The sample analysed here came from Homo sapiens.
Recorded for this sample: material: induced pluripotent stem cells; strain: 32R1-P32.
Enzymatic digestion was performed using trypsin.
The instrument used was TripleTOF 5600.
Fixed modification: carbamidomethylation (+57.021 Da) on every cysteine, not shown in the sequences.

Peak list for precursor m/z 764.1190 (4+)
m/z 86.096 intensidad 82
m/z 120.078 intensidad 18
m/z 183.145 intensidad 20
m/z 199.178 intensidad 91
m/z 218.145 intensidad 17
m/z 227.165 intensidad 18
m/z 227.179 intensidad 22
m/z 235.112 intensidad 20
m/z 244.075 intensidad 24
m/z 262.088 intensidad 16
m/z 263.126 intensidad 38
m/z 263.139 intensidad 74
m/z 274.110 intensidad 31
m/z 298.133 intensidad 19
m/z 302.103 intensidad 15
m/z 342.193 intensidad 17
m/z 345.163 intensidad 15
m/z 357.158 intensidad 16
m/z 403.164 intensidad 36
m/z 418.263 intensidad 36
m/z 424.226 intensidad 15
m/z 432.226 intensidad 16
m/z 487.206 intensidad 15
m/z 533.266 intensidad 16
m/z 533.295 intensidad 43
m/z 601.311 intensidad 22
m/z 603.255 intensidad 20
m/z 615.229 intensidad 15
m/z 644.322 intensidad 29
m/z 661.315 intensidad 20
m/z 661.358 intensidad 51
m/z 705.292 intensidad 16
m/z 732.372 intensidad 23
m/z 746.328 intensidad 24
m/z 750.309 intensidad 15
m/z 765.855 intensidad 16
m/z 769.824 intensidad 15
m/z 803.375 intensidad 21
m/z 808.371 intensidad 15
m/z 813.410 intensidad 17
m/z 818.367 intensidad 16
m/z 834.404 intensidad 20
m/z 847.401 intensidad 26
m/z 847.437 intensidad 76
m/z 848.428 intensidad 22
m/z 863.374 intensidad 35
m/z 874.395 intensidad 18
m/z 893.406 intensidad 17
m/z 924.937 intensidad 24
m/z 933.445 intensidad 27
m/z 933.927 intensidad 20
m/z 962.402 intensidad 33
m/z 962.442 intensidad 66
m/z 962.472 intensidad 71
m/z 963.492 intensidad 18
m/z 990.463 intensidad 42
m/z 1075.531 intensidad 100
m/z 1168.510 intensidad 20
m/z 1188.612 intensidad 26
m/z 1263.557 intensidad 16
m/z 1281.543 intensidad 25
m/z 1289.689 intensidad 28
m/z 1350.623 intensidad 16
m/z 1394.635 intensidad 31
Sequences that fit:
  ILEDEPHSKDETPLCTLLDWQDSLAK [good]
PTMs: only the fixed ones | Error: -7.5 ppm | Intensity explained: 46% | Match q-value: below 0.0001 | Source protein: AT-rich interactive domain-containing protein 1A (ARID1A, O14497) | Residues: 1954-1979 | Taxon: Homo sapiens | Precursor neutral mass: 3052.447 Da
What each peak is:
mz,ion
1075.531,y9
199.178,a2
86.096,imm(L/I)
847.437,y7
962.472,y8
661.358,y6
533.295,y5
418.263,y4
1394.635,b12
644.322,y6-NH3
1289.689,y11
933.445,b16²⁺
1188.612,y10
924.937,b16-NH3²⁺
244.075,internal CT-H2O
227.179,b2
834.404,b7
874.395,b15-NH3²⁺
262.088,internal CT
424.226,y7²⁺
487.206,internal LEDE